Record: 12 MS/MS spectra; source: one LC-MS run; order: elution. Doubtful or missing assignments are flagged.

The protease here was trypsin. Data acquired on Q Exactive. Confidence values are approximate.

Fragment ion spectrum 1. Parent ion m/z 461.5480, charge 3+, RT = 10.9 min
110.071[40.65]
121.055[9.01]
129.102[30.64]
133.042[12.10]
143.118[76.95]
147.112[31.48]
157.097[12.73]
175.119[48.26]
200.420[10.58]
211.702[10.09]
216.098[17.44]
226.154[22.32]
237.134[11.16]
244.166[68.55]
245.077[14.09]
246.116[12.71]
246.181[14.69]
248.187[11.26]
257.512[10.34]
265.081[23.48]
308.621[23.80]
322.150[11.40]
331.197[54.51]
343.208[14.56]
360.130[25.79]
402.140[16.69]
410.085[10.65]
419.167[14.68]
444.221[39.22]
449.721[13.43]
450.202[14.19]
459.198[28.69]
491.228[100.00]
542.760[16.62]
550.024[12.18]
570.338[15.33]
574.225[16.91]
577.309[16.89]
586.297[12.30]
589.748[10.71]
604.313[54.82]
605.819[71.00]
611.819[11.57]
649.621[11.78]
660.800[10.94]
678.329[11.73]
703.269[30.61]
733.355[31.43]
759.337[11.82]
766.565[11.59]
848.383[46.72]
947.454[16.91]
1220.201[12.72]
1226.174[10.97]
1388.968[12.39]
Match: NPSHVN[+0.9840]ELC[+57.0215]SPK
Match probability: 0.99
Elemental formula: C57H91N17O21S
Bonds covered: 9 of 11
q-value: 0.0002
Fragment annotation: 110.071 [H immonium]; 129.102 [y1-H2O]; 133.042 [C(cam) immonium]; 147.112 [y1]; 157.097 [y3-H2O 2+]; 226.154 [y2-H2O]; 244.166 [y2]; 246.116 [y4 2+]; 322.150 [internal PSH]; 331.197 [y3]; 419.167 [b4-NH3]; 491.228 [y4]; 542.760 [y9 2+]; 586.297 [y5-H2O]; 604.313 [y5]; 733.355 [y6]; 848.383 [y7]; 947.454 [y8]

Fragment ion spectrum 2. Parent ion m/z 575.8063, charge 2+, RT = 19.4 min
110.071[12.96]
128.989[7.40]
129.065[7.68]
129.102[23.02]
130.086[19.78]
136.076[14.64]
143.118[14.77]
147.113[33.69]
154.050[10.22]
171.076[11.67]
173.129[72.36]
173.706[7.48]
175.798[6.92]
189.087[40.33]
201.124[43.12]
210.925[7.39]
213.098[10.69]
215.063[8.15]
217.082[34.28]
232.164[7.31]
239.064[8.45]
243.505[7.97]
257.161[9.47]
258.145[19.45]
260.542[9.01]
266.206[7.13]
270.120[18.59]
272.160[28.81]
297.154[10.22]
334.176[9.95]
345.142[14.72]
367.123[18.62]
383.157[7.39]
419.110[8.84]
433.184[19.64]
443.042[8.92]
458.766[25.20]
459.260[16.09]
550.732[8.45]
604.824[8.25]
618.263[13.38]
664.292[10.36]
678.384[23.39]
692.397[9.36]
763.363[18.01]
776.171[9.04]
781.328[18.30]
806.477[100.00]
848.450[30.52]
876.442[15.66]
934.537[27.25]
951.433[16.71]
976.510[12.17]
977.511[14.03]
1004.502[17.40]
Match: no peptide assigned

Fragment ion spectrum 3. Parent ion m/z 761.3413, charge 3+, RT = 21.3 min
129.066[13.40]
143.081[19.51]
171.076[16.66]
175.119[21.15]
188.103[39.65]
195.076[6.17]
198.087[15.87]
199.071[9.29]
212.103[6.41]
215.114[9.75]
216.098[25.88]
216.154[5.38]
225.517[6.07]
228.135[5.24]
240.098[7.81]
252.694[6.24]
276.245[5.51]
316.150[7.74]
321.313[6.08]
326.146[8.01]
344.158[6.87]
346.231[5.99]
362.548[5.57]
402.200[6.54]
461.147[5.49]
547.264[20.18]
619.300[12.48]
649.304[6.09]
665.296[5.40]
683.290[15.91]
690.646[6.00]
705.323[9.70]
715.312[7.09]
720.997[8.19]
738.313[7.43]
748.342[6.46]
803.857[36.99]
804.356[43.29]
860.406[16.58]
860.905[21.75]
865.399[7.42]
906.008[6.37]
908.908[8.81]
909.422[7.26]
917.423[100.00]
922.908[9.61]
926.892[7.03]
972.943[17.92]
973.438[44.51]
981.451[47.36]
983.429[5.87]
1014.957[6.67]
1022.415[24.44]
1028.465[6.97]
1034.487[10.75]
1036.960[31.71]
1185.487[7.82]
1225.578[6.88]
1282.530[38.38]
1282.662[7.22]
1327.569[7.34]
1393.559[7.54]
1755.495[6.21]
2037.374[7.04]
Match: VSEIEEEQEDPYLNDRC[+57.0215]R as its M+1 isotope
Match probability: 0.60
Fragment annotation: 175.119 [y1]; 316.150 [b3]; 547.264 [y8 2+]; 926.892 [y14 2+]; 983.429 [y15 2+]

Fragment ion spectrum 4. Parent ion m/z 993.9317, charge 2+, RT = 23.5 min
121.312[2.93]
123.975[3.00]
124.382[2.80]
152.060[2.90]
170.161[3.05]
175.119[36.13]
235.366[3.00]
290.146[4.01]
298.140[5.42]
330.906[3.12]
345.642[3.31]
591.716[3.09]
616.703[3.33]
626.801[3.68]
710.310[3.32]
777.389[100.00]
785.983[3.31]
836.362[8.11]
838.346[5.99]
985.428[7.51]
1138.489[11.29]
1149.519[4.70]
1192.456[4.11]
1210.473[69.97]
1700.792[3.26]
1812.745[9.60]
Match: VSEIEEEQEDPYLNDR with a sodium ion in place of a proton (+21.982 Da); the site is not settled
Match probability: 0.40
Fragment annotation: 175.119 [y1]; 290.146 [y2]; 777.389 [y6]; 838.346 [b7]; 1149.519 [y9]; 1192.456 [b10-H2O]; 1210.473 [b10]; 1812.745 [b15]

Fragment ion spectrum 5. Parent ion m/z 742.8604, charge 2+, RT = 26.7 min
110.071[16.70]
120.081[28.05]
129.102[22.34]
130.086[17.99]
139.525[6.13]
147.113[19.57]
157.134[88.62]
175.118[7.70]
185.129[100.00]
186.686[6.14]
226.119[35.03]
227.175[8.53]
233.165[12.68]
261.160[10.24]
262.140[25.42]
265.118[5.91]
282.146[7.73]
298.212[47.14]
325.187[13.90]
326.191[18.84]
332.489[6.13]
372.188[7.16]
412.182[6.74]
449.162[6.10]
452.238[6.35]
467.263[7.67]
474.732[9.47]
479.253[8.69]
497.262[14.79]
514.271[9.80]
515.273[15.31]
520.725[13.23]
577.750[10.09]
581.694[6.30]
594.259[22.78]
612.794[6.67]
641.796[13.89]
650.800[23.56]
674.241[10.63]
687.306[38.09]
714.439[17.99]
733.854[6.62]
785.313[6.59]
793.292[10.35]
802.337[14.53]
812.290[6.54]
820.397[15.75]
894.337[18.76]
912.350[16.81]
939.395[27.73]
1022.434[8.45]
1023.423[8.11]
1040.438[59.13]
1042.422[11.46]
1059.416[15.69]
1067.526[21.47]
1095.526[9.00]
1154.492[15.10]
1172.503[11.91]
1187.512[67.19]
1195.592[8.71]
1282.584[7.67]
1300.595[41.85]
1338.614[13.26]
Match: ALLFTHDQFQDK with a sodium ion in place of a proton (+21.982 Da); the site is not settled
Match probability: 0.90
Fragment annotation: 110.071 [H immonium]; 120.081 [F immonium]; 129.102 [y1-H2O]; 130.086 [y1-NH3]; 147.113 [y1]; 157.134 [a2]; 185.129 [b2]; 227.175 [internal LL]; 233.165 [internal LF-CO]; 261.160 [internal LF]; 262.140 [y2]; 298.212 [b3]; 372.188 [y3-H2O]; 474.732 [b8 2+]; 520.725 [y8 2+]; 594.259 [y9 2+]; 641.796 [y10-H2O 2+]; 650.800 [y10 2+]; 733.854 [precursor-H2O 2+]; 785.313 [y6-NH3]; 802.337 [y6]; 820.397 [b7]; 939.395 [y7]; 1022.434 [y8-H2O]; 1023.423 [y8-NH3]; 1040.438 [y8]; 1067.526 [a9]; 1095.526 [b9]; 1187.512 [y9]; 1282.584 [y10-H2O]; 1300.595 [y10]; 1338.614 [b11]

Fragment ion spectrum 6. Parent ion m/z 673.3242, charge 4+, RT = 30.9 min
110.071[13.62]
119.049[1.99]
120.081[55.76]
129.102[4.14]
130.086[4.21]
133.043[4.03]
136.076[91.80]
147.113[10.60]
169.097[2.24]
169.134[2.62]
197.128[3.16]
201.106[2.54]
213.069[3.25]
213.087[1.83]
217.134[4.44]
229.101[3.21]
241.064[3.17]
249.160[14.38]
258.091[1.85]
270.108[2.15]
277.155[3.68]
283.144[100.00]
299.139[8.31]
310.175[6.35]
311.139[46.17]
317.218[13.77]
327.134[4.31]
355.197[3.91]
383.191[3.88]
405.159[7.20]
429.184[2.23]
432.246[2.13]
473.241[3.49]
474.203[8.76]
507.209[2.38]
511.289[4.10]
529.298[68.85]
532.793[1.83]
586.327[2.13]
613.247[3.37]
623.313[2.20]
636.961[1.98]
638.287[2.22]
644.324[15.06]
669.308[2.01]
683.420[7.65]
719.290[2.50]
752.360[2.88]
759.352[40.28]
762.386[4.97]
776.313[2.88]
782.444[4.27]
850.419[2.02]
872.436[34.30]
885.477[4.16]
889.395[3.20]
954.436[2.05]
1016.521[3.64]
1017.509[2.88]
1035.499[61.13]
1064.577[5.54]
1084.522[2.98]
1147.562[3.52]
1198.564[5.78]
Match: C[+57.0215]PFPSRPDN[+0.9840]GFVNHPANPVLYYK
Match probability: 0.45
Other contenders: C[+57.0215]PFPSRPDNGFVN[+0.9840]HPANPVLYYK - 0.30; C[+57.0215]PFPSRPDNGFVNHPANPVLYYK as its M+1 isotope - 0.10
Fragment annotation under the best match: 110.071 [H immonium]; 120.081 [F immonium]; 129.102 [y1-H2O]; 130.086 [y1-NH3]; 133.043 [a1]; 136.076 [Y immonium]; 147.113 [y1]; 258.091 [b2]; 310.175 [y2]; 405.159 [b3]; 473.241 [y3]; 532.793 [y9 2+]; 586.327 [y4]; 636.961 [b17 3+]; 669.308 [b18 3+]; 782.444 [y6]; 889.395 [b16-NH3 2+]; 1064.577 [y9]

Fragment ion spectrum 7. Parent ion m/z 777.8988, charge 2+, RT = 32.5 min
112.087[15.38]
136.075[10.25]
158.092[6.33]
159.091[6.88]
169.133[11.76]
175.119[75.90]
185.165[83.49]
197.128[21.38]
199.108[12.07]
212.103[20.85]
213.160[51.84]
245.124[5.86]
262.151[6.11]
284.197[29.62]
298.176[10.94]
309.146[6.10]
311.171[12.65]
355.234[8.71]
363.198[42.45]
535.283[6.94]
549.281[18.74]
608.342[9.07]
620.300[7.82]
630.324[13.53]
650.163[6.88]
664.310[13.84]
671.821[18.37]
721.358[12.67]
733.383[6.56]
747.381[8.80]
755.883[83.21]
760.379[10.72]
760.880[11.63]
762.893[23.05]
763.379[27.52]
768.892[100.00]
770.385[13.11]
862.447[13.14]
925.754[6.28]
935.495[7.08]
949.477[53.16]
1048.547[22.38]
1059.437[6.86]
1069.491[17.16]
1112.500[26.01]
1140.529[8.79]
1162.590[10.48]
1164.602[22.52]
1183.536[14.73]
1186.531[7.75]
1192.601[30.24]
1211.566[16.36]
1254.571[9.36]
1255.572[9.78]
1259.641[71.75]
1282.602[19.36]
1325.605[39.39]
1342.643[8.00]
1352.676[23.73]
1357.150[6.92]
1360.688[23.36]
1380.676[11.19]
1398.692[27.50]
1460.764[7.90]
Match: no confident match

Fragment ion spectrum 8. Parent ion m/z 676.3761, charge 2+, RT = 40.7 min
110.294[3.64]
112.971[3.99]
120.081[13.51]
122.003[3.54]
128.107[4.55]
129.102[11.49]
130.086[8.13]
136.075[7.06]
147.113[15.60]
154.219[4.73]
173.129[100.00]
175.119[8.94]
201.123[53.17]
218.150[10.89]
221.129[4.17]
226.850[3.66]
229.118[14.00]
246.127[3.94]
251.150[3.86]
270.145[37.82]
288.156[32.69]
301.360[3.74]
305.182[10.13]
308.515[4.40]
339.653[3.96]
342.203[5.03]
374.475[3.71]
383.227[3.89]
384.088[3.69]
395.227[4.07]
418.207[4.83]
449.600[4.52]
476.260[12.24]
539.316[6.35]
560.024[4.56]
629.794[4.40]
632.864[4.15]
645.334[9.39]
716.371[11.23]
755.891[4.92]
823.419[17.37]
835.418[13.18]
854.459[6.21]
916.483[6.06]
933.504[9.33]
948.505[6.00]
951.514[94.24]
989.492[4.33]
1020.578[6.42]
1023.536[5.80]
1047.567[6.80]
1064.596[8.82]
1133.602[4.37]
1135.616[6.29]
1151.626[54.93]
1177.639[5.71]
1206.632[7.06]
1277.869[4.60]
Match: SISLPSLDLVSAK plus a sodium ion in place of a proton (+21.982 Da), site not determined
Match probability: 0.90
Fragment annotation: 129.102 [y1-H2O]; 130.086 [y1-NH3]; 147.113 [y1]; 173.129 [a2]; 201.123 [b2]; 218.150 [y2]; 270.145 [b3-H2O]; 288.156 [b3]; 305.182 [y3]; 383.227 [b4-H2O]; 476.260 [y9 2+]; 632.864 [y12 2+]; 835.418 [b8]; 854.459 [y8]; 933.504 [y9-H2O]; 948.505 [b9]; 951.514 [y9]; 1047.567 [b10]; 1064.596 [y10]; 1151.626 [y11]

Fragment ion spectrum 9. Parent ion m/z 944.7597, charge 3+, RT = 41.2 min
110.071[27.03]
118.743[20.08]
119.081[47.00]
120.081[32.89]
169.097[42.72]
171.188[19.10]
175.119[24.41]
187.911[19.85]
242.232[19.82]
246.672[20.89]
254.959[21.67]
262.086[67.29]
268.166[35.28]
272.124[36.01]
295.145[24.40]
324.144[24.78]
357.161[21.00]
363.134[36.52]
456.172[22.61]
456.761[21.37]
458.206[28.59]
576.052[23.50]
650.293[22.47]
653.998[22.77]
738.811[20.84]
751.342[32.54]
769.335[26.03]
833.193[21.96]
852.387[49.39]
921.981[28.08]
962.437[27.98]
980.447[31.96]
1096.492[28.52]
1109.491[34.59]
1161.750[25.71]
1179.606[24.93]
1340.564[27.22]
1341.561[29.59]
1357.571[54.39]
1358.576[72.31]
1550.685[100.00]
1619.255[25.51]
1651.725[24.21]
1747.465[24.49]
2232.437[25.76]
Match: TC[+57.0215]TLFFSWHTPLAC[+57.0215]EQTTEC[+57.0215]SVR as its M+1 isotope
Match probability: 0.99
Elemental formula: C122H183N33O39S3
Bonds covered: 10 of 22
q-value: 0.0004
Fragment annotation: 110.071 [H immonium]; 120.081 [F immonium]; 175.119 [y1]; 262.086 [b2]; 295.145 [internal FF]; 324.144 [internal WH]; 363.134 [b3]; 458.206 [b4-H2O]; 650.293 [y5]; 751.342 [y6]; 852.387 [y7]; 962.437 [y8-H2O]; 980.447 [y8]; 1109.491 [y9]; 1340.564 [y11]; 1341.561 [y11 M+1]; 1550.685 [y13]

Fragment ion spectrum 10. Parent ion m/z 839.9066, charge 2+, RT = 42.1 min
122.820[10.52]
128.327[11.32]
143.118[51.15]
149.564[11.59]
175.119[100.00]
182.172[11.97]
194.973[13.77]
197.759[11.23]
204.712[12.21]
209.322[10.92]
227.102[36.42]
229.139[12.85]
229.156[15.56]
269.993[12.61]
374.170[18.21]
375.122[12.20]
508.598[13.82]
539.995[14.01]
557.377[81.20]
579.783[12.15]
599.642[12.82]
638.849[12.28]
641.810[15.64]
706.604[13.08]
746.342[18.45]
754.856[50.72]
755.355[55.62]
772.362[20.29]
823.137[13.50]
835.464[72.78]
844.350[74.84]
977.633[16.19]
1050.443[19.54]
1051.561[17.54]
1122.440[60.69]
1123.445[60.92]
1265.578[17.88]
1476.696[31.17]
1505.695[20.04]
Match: GIPEFYDYDVALVR and a sodium ion in place of a proton (+21.982 Da), position not fixed by the fragments
Match probability: 0.25
Fragment annotation: 143.118 [a2]; 175.119 [y1]; 557.377 [y5]; 746.342 [y12-NH3 2+]; 754.856 [y12 2+]; 755.355 [y12 2+ M+1]; 835.464 [y7]; 844.350 [b7]; 1122.440 [b9]; 1123.445 [b9 M+1]

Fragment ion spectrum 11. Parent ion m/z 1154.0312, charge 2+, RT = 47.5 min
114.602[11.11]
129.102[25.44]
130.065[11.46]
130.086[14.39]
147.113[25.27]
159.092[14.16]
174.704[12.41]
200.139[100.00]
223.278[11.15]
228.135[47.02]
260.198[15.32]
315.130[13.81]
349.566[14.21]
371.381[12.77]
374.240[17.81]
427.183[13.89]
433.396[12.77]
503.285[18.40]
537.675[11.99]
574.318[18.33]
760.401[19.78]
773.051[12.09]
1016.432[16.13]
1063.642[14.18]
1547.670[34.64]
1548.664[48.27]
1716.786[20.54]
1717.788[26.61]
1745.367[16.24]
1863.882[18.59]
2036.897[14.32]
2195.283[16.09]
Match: NLTDFAEQYSIQDWAENLK with a sodium ion in place of a proton (+21.982 Da); the site is not settled
Match probability: 0.90
Fragment annotation: 129.102 [y1-H2O]; 130.086 [y1-NH3]; 147.113 [y1]; 159.092 [W immonium]; 200.139 [a2]; 228.135 [b2]; 260.198 [y2]; 315.130 [internal AEN]; 374.240 [y3]; 427.183 [b4-NH3]; 503.285 [y4]; 574.318 [y5]; 760.401 [y6]; 1547.670 [b13]; 1548.664 [b13 M+1]; 1716.786 [y14]; 1717.788 [y14 M+1]

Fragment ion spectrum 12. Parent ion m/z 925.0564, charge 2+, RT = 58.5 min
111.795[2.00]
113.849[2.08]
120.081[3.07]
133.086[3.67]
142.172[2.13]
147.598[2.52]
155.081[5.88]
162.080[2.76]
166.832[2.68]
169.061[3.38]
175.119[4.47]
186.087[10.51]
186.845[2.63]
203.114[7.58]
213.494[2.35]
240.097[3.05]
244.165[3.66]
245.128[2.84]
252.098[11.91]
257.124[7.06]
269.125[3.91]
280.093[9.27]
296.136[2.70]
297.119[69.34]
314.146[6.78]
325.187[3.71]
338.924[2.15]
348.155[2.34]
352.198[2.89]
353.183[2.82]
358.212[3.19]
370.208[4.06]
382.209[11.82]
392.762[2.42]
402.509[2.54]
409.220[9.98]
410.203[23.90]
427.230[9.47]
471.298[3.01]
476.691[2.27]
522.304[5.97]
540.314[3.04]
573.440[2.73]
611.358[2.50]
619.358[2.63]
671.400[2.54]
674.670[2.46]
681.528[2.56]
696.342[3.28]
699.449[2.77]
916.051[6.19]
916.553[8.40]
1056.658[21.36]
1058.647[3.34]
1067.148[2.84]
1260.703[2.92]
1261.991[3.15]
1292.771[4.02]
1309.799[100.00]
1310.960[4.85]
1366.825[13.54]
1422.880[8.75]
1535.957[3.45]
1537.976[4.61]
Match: [+57.0215]-QQLIPGVPFLLQALVR
Match probability: 0.35
Fragment annotation: 120.081 [F immonium]; 155.081 [internal PG]; 175.119 [y1]; 186.087 [b1]; 245.128 [internal PF]; 296.136 [b2-H2O]; 297.119 [b2-NH3]; 314.146 [b2]; 358.212 [internal PFL]; 409.220 [b3-H2O]; 410.203 [b3-NH3]; 427.230 [b3]; 471.298 [internal PFLL]; 522.304 [b4-H2O]; 540.314 [b4]; 611.358 [internal PGVPFL]; 619.358 [b5-H2O]; 699.449 [y6]; 916.051 [precursor-H2O 2+]; 916.553 [precursor-H2O 2+ M+1]; 1056.658 [y9]; 1292.771 [y12-NH3]; 1309.799 [y12]; 1422.880 [y13]; 1535.957 [y14]